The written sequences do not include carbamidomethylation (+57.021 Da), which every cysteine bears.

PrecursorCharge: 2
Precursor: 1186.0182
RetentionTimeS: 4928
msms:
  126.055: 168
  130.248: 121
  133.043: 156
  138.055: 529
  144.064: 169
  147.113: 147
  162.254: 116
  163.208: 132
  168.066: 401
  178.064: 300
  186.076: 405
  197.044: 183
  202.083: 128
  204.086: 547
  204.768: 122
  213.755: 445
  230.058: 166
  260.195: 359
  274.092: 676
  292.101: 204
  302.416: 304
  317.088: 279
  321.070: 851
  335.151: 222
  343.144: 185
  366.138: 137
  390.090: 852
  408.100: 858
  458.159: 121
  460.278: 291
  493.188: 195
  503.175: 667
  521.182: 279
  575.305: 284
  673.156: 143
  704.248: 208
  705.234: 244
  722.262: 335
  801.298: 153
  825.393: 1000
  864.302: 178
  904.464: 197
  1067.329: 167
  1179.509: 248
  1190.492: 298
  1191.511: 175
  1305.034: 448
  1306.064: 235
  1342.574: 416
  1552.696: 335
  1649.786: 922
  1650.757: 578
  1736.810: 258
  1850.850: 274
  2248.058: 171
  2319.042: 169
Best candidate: CCSINSPPLYCDSEIDAELK (0.99)
PTMs: only the fixed ones
Formula: C98H155N25O37S3
Theoretical neutral mass: 2370.0178 Da
Mass error: +1.7 ppm
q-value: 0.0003
Source protein: Vitamin D-binding protein (GC, P02774)
Species: Homo sapiens
Precursor neutral mass: 2370.022 Da
Annotation: y1 = 147.11 | y2 = 260.20 | y4 = 460.28 | y5 = 575.31 | y8 = 904.46 | y10 = 1179.51 | y11 = 1342.57 | y13 = 1552.70 | y14 = 1649.79 | y14^2+ = 825.39 | y15 = 1736.81 | y16 = 1850.85 | b2 = 321.07 | b3 = 408.10 | b4 = 521.18 | b6 = 722.26 | b3-18 = 390.09 | b4-18 = 503.18 | b6-18 = 704.25 | b6-17 = 705.23 | b7-18 = 801.30 | a1 = 133.04 | a4 = 493.19 | int NS = 202.08

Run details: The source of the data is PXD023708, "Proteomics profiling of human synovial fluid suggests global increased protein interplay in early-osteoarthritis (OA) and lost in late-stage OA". Taxon: Homo sapiens. The sample: material: synovial fluid; clinical group: knee osteoarthritis. The protease used was trypsin. The measurements used Q Exactive HF-X as the mass spectrometer and HCD for fragmentation.